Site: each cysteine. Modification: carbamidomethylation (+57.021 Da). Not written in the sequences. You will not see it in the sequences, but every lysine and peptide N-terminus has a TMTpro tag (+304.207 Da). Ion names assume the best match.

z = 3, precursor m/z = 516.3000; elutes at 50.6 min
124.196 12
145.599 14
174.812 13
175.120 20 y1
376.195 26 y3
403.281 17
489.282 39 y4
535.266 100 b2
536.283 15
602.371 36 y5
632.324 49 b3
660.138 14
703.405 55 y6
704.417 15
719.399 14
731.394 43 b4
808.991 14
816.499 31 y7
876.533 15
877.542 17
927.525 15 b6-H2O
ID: DDPVLTLLSNR
Assignment confidence: firm
Modifications: only the fixed ones; Elemental formula: C61[13C]7H116N16[15N]2O22; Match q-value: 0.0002; Protein: Metal transporter CNNM1 (Cnnm1, Q0GA42); Residues: 827-837; Protein's organism: Mus musculus; Neutral mass: 1545.878 Da

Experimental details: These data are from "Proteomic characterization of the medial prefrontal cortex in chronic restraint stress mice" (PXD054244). Sample source (organism): Mus musculus. The digest was prepared with trypsin. The instrument was Orbitrap Fusion Lumos.